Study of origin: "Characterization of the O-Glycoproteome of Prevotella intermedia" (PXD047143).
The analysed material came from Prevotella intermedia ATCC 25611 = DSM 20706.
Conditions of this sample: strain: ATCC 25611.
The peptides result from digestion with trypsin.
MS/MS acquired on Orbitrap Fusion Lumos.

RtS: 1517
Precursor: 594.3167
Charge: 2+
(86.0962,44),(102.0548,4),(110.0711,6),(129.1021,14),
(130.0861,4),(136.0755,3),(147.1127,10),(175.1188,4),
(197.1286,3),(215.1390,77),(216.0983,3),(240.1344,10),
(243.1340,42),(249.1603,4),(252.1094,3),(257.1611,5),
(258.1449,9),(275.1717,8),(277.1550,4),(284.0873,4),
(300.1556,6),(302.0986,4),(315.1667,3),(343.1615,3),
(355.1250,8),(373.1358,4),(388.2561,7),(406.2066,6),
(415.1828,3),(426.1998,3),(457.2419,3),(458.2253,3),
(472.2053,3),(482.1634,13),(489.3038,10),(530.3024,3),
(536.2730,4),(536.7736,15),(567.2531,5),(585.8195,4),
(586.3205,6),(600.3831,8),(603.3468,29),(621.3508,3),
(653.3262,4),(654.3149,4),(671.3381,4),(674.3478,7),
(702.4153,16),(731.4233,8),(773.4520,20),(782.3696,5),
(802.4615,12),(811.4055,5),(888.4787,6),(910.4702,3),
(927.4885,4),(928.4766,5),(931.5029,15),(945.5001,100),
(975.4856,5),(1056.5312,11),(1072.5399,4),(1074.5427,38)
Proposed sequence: IEGDAVNTLQK 99%
Neutral mass: 1186.619 Da
What each peak is:
y9	945.5001
a2	215.1390
L/I immonium	86.0962
b2	243.1340
y10	1074.5427
y5	603.3468
y7	773.4520
y6	702.4153
y1-H2O	129.1021
y10-H2O	1056.5312
y1	147.1127
y4	489.3038
y2-NH3	258.1449
y2	275.1717
y3	388.2561
y8	888.4787
b3	300.1556
y5-NH3	586.3205
y9-NH3	928.4766
b8-H2O	782.3696
y2-H2O	257.1611
E immonium	102.0548
y1-NH3	130.0861
EGD internal	302.0986
EGD-H2O internal	284.0873
EGDA internal	373.1358
y9-H2O	927.4885
b4	415.1828
NT internal	216.0983
GDAV internal	343.1615
NTLQ internal	457.2419
VNT internal	315.1667
Probably mixed in: EKEAMAQIIR [z=2] - y1 175.1188, b4 458.2253, y5 600.3831, y6 731.4233, y7 802.4615, y8 931.5029